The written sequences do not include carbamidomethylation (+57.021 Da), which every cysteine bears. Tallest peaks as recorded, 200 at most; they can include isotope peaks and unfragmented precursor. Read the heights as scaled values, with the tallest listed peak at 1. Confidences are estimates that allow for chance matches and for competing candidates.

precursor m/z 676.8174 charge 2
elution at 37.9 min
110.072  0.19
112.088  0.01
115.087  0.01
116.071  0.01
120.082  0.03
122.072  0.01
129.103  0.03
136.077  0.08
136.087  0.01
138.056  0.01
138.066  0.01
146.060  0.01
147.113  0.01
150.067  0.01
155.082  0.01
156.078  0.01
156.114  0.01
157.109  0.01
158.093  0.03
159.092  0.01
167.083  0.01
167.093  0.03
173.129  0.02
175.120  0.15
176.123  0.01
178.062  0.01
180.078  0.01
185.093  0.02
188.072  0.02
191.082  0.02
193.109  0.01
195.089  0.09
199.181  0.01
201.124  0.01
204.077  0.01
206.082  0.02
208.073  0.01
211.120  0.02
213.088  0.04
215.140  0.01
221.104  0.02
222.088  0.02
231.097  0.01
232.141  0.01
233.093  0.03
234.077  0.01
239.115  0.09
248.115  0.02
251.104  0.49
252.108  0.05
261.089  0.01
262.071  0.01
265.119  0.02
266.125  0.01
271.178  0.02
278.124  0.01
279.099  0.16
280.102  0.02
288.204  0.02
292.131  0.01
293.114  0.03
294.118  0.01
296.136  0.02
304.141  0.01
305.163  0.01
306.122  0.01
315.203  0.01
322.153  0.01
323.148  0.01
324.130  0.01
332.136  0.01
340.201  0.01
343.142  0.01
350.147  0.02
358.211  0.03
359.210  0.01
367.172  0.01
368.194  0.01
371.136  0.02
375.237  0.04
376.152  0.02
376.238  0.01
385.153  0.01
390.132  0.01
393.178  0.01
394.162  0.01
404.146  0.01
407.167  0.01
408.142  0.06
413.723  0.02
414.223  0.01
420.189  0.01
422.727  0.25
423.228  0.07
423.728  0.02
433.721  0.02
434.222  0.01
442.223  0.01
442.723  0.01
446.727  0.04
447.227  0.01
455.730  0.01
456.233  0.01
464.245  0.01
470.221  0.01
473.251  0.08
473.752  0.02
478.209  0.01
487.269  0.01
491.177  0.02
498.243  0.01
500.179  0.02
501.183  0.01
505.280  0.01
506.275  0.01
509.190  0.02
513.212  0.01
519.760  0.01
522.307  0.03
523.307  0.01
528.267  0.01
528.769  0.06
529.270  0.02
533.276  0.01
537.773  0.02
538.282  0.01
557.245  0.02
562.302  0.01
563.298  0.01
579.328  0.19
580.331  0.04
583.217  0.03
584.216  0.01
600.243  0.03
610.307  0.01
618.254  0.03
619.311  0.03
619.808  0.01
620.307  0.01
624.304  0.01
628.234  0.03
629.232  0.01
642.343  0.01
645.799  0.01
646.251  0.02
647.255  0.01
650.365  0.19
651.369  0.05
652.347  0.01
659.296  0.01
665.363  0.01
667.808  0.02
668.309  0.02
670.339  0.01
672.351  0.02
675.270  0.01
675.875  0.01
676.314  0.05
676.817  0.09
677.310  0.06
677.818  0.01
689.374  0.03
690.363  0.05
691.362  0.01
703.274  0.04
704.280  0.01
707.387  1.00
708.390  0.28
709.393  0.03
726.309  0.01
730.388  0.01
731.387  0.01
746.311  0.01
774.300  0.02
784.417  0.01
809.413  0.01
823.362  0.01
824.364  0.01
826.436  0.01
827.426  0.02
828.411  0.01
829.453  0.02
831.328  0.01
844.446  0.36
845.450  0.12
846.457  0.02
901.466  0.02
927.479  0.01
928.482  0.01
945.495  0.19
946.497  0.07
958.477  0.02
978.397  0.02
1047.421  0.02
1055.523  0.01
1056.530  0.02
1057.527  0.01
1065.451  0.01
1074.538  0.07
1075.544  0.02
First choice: DYETHGAGFSIR
Conf.: 99%
Chemical formula: C59H85N17O20 | Cleavages seen: 10 of 11 | Taxon: Homo sapiens | Observed mass: 1351.620 Da
Peaks accounted for:
ion	m/z
y7	707.387
a2	251.104
y8	844.446
y7 iso1	708.390
y8^2+	422.727
y9	945.495
y6	650.365
y5	579.328
imm. H	110.072
b2	279.099
y1	175.120
y8 iso1	845.450
p^2+	676.817
internal TH	239.115
internal HG	195.089
y9^2+	473.251
imm. Y	136.077
y8^2+ iso1	423.228
y9 iso1	946.497
y10	1074.538
b3	408.142
y10-H2O^2+	528.769
y7-NH3	690.363
a2 iso1	252.108
y6 iso1	651.369
y5 iso1	580.331
internal ET-H2O	213.088
y3	375.237
b6	703.274
y7 iso2	709.393
a5	618.254
internal YE	293.114
imm. F	120.082
y4	522.307
y7-H2O	689.374
y3-NH3	358.211
y1-NH3	158.093
b5-H2O	628.234
internal HG-CO	167.093
y2	288.204
y10 iso1	1075.544
internal TH-CO	211.120
y8 iso2	846.457
internal THG	296.136
p-H2O^2+	667.808
internal SI-CO	173.129
y8-H2O^2+	413.723
b2 iso1	280.102
p-H2O^2+ iso1	668.309
y2-NH3	271.178
b10-H2O	1047.421
y8-NH3	827.426
y9^2+ iso1	473.752
b5	646.251
b4-H2O	491.177
internal YE-CO	265.119
internal TH-H2O	221.104
b9	978.397
y10^2+	537.773
y10-H2O	1056.530
y10-H2O^2+ iso1	529.270
b4	509.190
y8^2+ iso2	423.728
internal YET-H2O	376.152
b8-H2O^2+	407.167
internal HGA	266.125
y4-NH3	505.280
y9-H2O	927.479
y8-H2O	826.436
internal YET	394.162
b2-H2O	261.089
internal THG-H2O	278.124
y7-NH3 iso1	691.362
internal GFS	292.131
internal SI	201.124
internal THGA	367.172
y1-H2O	157.109
y5-NH3	562.302
y9-H2O^2+	464.245
y9-H2O iso1	928.482
internal ET	231.097
y3 iso1	376.238
b5 iso1	647.255
b5-H2O iso1	629.232
internal HGAG	323.148
y1 iso1	176.123
imm. R-NH3	112.088
y10-H2O iso1	1057.527
internal YE iso1	294.118
y4 iso1	523.307
y8-H2O^2+ iso1	414.223
b8	831.328
b3-H2O	390.132
b6 iso1	704.280

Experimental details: Sample: Homo sapiens. Fragment ions were generated by HCD.